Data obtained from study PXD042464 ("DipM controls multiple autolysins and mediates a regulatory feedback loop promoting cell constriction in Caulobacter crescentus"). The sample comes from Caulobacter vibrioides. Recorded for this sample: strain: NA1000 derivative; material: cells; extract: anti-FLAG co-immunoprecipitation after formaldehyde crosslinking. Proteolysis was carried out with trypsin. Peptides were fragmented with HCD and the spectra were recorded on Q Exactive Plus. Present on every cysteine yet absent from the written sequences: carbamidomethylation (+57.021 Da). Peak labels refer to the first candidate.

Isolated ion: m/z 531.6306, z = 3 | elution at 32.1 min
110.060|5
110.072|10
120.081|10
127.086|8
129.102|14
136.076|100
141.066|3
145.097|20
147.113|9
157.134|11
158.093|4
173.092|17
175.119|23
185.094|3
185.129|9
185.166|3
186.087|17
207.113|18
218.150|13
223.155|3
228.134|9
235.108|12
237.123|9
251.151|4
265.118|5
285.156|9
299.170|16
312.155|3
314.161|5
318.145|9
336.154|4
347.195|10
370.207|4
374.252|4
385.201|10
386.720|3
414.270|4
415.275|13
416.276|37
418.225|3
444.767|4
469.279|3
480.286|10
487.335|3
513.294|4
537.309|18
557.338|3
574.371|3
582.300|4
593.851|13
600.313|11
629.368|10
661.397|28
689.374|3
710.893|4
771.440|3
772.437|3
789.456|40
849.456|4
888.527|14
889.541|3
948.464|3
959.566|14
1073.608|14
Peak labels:
y1	175.12
y3	374.25
y4	487.34
y5	574.37
y6	661.40
y7	789.46
y8	888.53
y8(2+)	444.77
y9	959.57
y9(2+)	480.29
y10	1073.61
y10(2+)	537.31
y11(2+)	593.85
y12(2+)	629.37
y13(2+)	710.89
b2	173.09
b3	336.15
y1-NH3	158.09
y5-NH3	557.34
y7-H2O	771.44
y7-NH3	772.44
y7-NH3(2+)	386.72
b3-H2O	318.15
a2	145.10
int. AI-CO	157.13
int. AI	185.13
int. NA	186.09
int. YA-CO	207.11
int. IN	228.13
int. YA	235.11
int. TY-CO	237.12
int. TY	265.12
int. NAV	285.16
int. AIN	299.17
int. AINA	370.21
Imm-Y	136.08
Best candidate: ATYAINAVQSSLAKR - 99%
Precursor error: +1.1 ppm; Bonds covered: 12 of 14; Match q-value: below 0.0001; Protein match: TonB accessory protein exbB (exbB, A0A0H3CAE9); Location: 185-199